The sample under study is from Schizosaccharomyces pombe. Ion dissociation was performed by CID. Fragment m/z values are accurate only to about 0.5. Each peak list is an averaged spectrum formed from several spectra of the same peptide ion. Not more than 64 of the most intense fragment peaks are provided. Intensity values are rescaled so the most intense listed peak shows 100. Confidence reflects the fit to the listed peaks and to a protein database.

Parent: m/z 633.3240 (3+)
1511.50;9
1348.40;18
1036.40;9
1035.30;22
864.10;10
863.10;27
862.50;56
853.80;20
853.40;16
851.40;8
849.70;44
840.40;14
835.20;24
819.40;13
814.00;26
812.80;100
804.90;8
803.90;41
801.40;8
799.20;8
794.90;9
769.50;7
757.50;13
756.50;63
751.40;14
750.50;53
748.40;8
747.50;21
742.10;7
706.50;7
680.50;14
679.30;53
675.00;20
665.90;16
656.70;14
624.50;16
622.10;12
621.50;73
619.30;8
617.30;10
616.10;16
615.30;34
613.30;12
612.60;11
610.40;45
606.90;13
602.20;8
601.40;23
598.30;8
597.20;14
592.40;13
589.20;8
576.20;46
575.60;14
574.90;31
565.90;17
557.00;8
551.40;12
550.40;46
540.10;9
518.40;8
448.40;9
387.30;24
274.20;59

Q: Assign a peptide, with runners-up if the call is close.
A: SLTADM(ox)LATDLAEYLVR
Probability: 99%

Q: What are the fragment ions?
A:
y2	274.20
y3	387.30
b10^2+	518.40
y9^2+	540.10
y4	550.40
y4 isotope	551.40
b11-18^2+	565.90
b11^2+	574.90
y10^2+	576.20
b12-18^2+	601.40
b12^2+	610.40
b13-18^2+	665.90
b13^2+	675.00
y5	679.30
b14-18^2+	747.50
y6	750.50
y6 isotope	751.40
b14^2+	756.50
y14^2+	799.20
b8-18	801.40
b15-18^2+	803.90
b15^2+	812.80
b8	819.40
y15-18^2+	840.40
y15^2+	849.70
b16-18^2+	853.40
b16^2+	862.50
b10	1035.30
b10 isotope	1036.40
b14	1511.50

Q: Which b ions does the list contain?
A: b8, b10, b11, b12, b13, b14, b15 and b16.

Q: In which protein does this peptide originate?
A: Probable argininosuccinate lyase (argx, P50514), residues 363 to 379.